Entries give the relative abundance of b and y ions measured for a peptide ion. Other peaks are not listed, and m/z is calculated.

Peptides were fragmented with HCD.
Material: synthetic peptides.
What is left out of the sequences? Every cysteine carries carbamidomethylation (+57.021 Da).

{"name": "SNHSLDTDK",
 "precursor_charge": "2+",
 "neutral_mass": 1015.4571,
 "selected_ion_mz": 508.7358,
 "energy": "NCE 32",
 "msms": [[147.113,69,"y1"],[202.082,19,"b2"],[262.140,26,"y2"],[339.141,27,"b3"],[363.187,60,"y3"],[408.198,100,"y7++"],[426.173,15,"b4"],[465.220,29,"y8++"],[478.214,21,"y4"],[591.298,14,"y5"],[654.284,22,"b6"],[678.330,92,"y6"],[815.389,37,"y7"],[870.359,12,"b8"]]}

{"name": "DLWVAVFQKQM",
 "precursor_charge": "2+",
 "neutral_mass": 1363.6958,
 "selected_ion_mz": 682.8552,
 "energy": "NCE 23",
 "msms": [[150.058,72,"y1"],[229.118,33,"b2"],[278.117,26,"y2"],[406.212,33,"y3"],[415.198,100,"b3"],[514.266,61,"b4"],[534.270,31,"y4"],[544.300,17,"b9++"],[568.800,30,"y9++"],[585.303,62,"b5"],[608.330,38,"b10++"],[681.339,62,"y5"],[684.372,53,"b6"],[780.407,46,"y6"],[831.440,21,"b7"],[851.444,81,"y7"],[950.513,56,"y8"],[959.499,12,"b8"],[1087.594,12,"b9"],[1136.592,10,"y9"],[1215.652,15,"b10"]]}

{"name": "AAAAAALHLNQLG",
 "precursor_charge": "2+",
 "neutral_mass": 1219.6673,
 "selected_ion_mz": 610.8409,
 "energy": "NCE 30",
 "msms": [[143.081,78,"b2"],[189.123,37,"y2"],[214.119,100,"b3"],[285.156,60,"b4"],[317.182,5,"y3"],[356.193,39,"b5"],[427.230,16,"b6"],[452.754,15,"b10++"],[516.783,32,"b11++"],[540.314,7,"b7"],[544.309,2,"y5"],[573.325,3,"b12++"],[677.373,31,"b8"],[681.368,15,"y6"],[790.457,24,"b9"],[794.452,11,"y7"],[865.489,22,"y8"],[904.500,36,"b10"],[936.526,34,"y9"],[1007.563,20,"y10"],[1032.558,70,"b11"],[1078.600,14,"y11"]]}